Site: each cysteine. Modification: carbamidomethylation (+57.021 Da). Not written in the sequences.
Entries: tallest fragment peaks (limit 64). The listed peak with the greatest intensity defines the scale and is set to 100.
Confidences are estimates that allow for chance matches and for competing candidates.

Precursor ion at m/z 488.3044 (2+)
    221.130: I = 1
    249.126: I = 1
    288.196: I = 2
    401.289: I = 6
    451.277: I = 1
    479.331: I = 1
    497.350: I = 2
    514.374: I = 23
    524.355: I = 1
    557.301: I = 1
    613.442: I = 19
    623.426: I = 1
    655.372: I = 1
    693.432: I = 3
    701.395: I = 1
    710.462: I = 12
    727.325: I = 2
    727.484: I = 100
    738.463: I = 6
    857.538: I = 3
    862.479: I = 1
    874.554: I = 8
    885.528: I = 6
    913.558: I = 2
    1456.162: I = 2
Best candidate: TFNVLILR
Confidence: doubtful
Other contenders: TFNVLLIR (doubtful); TFNVLLLR (doubtful)
The I/L forms fit the peaks equally well.
Measured neutral mass: 974.594 Da
Matched peaks (first sequence): a2 (221.130) | b2 (249.126) | y3 (401.289) | y4-NH3 (497.350) | y4 (514.374) | y5 (613.442) | y6-NH3 (710.462) | y6 (727.484) | y7 (874.554)

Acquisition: Origin (species): Phytophthora nicotianae. Recorded for this sample: material: zoospore flagella membrane fraction; time: zoospore stage; medium: V8 liquid medium, then 2% water agar for 7 days, zoospores released in water; extract: membrane-enriched (Mem-PER), SDS-PAGE gel band in-gel tryptic digest. The sample was digested using trypsin. MS instrument: timsTOF Pro.